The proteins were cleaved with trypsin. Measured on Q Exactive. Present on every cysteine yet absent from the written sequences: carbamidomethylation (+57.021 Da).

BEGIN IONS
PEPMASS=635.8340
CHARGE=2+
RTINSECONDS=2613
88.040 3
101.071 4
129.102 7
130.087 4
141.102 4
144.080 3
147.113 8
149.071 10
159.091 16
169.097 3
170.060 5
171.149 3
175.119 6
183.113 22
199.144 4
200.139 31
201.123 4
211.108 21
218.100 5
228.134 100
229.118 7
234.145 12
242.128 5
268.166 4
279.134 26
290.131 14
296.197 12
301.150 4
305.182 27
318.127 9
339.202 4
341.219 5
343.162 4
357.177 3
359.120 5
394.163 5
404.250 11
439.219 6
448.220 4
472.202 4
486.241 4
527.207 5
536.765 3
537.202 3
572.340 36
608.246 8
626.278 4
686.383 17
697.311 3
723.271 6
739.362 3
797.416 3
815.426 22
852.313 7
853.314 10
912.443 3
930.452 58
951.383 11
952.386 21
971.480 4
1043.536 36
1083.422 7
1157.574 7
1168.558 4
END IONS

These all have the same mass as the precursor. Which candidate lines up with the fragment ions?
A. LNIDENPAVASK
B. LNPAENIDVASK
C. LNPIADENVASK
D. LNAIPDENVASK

The peptide is LNIDENPAVASK (A).

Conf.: near certain, 99%
Peak annotations: 88.040 immonium D; 129.102 y1-H2O; 130.087 y1-NH3; 141.102 internal PA-CO; 147.113 y1; 169.097 internal PA; 200.139 a2; 201.123 internal ID-CO; 211.108 b2-NH3; 228.134 b2; 229.118 internal ID; 234.145 y2; 268.166 internal PAV; 305.182 y3; 339.202 internal PAVA; 341.219 b3; 343.162 internal NID; 359.120 internal DEN; 404.250 y4; 439.219 b4-NH3; 472.202 internal NIDE; 572.340 y6; 686.383 y7; 797.416 y8-H2O; 815.426 y8; 912.443 y9-H2O; 930.452 y9; 1043.536 y10; 1157.574 y11